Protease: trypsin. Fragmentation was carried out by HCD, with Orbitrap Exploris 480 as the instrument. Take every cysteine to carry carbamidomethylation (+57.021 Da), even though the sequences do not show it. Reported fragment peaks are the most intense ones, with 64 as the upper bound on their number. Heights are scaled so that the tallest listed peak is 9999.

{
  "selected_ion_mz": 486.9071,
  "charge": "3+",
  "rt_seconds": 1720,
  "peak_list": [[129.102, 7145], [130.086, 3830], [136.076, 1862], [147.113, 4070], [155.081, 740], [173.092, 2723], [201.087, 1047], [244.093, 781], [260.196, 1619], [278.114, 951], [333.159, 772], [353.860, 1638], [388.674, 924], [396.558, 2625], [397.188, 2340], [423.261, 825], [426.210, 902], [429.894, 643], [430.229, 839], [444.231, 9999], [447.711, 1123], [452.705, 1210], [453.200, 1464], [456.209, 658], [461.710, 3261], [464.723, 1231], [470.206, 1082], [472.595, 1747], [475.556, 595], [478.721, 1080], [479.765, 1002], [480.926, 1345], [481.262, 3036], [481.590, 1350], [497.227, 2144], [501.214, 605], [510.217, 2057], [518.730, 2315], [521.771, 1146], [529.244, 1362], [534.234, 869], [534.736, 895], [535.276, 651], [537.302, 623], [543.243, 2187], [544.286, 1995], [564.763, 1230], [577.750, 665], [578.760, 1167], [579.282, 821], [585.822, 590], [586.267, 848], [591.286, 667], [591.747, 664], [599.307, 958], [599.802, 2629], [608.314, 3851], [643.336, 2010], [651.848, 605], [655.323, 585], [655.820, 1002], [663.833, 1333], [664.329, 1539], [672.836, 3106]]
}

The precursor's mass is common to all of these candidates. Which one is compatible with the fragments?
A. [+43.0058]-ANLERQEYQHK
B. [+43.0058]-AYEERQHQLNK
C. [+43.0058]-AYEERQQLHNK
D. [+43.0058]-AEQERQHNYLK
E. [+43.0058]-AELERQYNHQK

D, that is, [+43.0058]-AEQERQHNYLK.

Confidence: 85%
Peaks accounted for: 129.10 is y1-H2O | 147.11 is y1 | 608.31 is y9 2+ | 130.09 is y1-NH3 | 461.71 is b7 2+ | 672.84 is y10 2+ | 599.80 is y9-NH3 2+ | 518.73 is b8 2+ | 510.22 is b8-NH3 2+ | 544.29 is y8 2+ | 136.08 is Y immonium | 260.20 is y2 | 664.33 is y10-NH3 2+ | 453.20 is b7-NH3 2+ | 663.83 is y10-H2O 2+ | 452.71 is b7-H2O 2+ | 479.77 is y7 2+ | 599.31 is y9-H2O 2+ | 423.26 is y3 | 244.09 is b2 | 591.75 is b9-NH3 2+ | 535.28 is y8-H2O 2+ | 537.30 is y4